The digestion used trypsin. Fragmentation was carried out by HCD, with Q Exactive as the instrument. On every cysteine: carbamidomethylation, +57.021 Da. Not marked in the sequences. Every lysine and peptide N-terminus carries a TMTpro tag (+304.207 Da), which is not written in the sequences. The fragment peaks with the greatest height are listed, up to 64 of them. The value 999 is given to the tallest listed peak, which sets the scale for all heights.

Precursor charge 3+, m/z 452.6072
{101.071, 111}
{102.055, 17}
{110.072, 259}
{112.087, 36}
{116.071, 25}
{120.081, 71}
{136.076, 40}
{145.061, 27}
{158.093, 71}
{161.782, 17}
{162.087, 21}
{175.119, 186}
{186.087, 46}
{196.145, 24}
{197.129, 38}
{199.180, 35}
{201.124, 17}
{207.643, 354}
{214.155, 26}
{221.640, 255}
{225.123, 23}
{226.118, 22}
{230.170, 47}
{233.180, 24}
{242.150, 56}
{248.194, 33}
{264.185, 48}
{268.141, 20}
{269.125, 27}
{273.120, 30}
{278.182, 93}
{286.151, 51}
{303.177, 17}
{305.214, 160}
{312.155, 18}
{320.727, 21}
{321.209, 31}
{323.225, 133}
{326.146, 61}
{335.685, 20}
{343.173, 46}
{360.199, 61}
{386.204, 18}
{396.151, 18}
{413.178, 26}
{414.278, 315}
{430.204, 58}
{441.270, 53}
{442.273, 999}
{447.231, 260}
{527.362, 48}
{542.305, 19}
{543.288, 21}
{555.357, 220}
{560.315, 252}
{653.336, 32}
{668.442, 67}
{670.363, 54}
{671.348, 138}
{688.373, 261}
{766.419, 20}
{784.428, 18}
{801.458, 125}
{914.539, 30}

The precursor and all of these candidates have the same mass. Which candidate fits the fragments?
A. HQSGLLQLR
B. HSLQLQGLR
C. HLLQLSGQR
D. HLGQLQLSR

C (HLLQLSGQR). The b and y ion matches total 4 for A, 4 for B, 13 for C and 7 for D.

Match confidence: almost certain, 99%
Interpreted peaks: 101.071 -> immonium Q; 110.072 -> immonium H; 112.087 -> immonium R-17; 145.061 -> int. SG; 158.093 -> y1-17; 175.119 -> y1; 186.087 -> int. GQ; 201.124 -> int. LS; 214.155 -> int. LQ-28; 221.640 -> b1^2; 242.150 -> int. LQ; 273.120 -> int. SGQ; 278.182 -> b2^2; 286.151 -> y2-17; 303.177 -> y2; 305.214 -> whole tag; 335.685 -> y6-18^2; 343.173 -> y3-17; 360.199 -> y3; 386.204 -> int. QLSG; 414.278 -> a1; 430.204 -> y4-17; 442.273 -> b1; 447.231 -> y4; 527.362 -> a2; 542.305 -> y5-18; 543.288 -> y5-17; 555.357 -> b2; 560.315 -> y5; 668.442 -> b3; 670.363 -> y6-18; 671.348 -> y6-17; 688.373 -> y6; 784.428 -> y7-17; 801.458 -> y7; 914.539 -> y8